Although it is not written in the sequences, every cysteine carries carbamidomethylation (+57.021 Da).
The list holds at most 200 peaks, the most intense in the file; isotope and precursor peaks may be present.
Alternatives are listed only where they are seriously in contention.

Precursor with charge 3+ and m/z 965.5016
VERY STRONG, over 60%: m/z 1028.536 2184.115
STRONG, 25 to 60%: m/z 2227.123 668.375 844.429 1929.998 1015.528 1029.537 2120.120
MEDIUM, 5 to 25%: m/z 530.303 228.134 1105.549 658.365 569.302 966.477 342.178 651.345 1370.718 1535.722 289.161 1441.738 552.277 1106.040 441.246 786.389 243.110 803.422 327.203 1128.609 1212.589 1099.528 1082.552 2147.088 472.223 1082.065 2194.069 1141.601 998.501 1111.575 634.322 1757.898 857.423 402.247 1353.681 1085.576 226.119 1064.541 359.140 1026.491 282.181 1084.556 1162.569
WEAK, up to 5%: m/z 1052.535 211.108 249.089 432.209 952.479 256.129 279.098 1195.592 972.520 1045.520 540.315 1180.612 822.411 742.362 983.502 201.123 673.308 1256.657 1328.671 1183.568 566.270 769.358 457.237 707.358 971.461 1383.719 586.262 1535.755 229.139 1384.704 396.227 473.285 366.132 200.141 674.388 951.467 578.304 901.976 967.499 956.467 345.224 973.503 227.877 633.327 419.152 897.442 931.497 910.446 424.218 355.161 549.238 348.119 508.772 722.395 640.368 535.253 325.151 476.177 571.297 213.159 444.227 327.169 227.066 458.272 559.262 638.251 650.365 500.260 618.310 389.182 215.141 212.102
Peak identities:
y2 +NR: 289.161
y3 +L: 402.247
y4 +A: 473.285
y5 +G: 530.303
y6 +Q: 658.365
y8 +K[Succinyl]E: 1015.528
y9 +L: 1128.609
y10 +Q: 1256.657
y11 +N: 1370.718
y12 +A: 1441.738
y20: 2227.123
b2 +VQ: 228.134
b3 +V: 327.203
b4 +N: 441.246
b5 +Q: 569.302
b6 +V: 668.375
b10: 1026.491
y8-17: 998.501
y9-17: 1111.575
y11-17: 1353.681
y20-17^2+: 1105.549
b2-17: 211.108
b4-17: 424.218
b5-17: 552.277
b6-18: 650.365
b6-17: 651.345
b19-18^2+: 1045.520
a2: 200.141
internal PGG: 212.102
internal QVN: 342.178
internal PGGM[Oxidation]: 359.140
internal PGGM[Oxidation]I: 472.223
b2 iso1: 229.139
Suggested sequence: VQVNQVPGGM[Oxidation]ISNLANQLK[Succinyl]EQGALNR
Est. probability: 85%
Next best: n/a
Modifications: oxidation on M10 and succinylation on K19
Monoisotopic mass: 2893.4716 Da
Explained intensity: 38%
Bonds covered: 16 of 25
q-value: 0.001
Precursor neutral mass: 2893.483 Da

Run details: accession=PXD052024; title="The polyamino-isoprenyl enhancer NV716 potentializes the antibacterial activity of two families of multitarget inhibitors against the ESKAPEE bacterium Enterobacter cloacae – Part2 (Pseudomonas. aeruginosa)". Source species: Pseudomonas aeruginosa BWHPSA046. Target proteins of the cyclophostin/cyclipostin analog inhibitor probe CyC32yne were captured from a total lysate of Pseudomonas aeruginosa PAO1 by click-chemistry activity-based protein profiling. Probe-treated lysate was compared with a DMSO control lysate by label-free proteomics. Recorded for this sample: strain: PAO1; material: total cell lysate; extract: streptavidin enrichment of desthiobiotin-clicked proteins. The digestion used trypsin. Analysis was carried out on Q Exactive Plus. Charge deconvolution was applied to those fragments whose charge was readable.